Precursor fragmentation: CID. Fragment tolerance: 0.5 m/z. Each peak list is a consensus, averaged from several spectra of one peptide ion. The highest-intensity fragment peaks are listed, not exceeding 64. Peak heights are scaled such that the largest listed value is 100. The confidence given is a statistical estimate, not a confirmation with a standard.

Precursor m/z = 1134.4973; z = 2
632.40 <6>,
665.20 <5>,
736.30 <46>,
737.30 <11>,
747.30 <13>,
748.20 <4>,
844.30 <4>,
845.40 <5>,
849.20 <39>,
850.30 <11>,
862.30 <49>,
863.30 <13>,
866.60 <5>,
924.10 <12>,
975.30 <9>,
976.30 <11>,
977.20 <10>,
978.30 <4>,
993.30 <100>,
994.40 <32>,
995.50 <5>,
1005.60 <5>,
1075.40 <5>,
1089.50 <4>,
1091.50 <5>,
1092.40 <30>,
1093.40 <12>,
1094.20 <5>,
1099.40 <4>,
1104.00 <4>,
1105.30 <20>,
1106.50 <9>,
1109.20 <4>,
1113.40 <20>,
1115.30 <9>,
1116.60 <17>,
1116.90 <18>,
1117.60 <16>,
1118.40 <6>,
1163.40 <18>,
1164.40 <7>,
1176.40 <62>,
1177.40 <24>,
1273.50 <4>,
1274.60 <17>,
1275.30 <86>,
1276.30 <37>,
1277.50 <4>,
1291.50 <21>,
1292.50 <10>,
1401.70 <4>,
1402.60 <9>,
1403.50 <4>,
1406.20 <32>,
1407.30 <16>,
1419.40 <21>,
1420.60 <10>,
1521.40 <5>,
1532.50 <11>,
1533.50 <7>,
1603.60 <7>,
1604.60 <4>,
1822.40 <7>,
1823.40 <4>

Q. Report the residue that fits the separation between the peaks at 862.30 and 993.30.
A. Difference 131.00, in line with methionine (M) (residue mass 131.04).

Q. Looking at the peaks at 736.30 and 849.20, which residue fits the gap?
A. Peak-to-peak difference 112.90; matches leucine or isoleucine (L/I), residue mass 113.08.

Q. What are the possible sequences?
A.
1. Q(pyro)FYDQALQQAVMDDDANNAK: 99%

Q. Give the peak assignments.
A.
y9	993.30
b11	1275.30
b10	1176.40
y8	862.30
b6	736.30
b7	849.20
b11 isotope	1276.30
y9 isotope	994.40
y10	1092.40
b10 isotope	1177.40
y12	1291.50
y13	1419.40
b9	1105.30
y11	1163.40
y8 isotope	863.30
y7	747.30
y17^2+	924.10
y10 isotope	1093.40
b7 isotope	850.30
b6 isotope	737.30
y14	1532.50
y9-NH3	976.30
y13 isotope	1420.60
y12 isotope	1292.50
b9 isotope	1106.50
y13-NH3	1402.60
y9-H2O	975.30
y11 isotope	1164.40
y14 isotope	1533.50
y15	1603.60
y6	632.40
y18^2+	1005.60
b5	665.20
y10-NH3	1075.40
y16^2+	866.60
b13	1521.40
y13-NH3 isotope	1403.50
y7 isotope	748.20
y13-H2O	1401.70
y12-H2O	1273.50
y8-H2O	844.30
y15 isotope	1604.60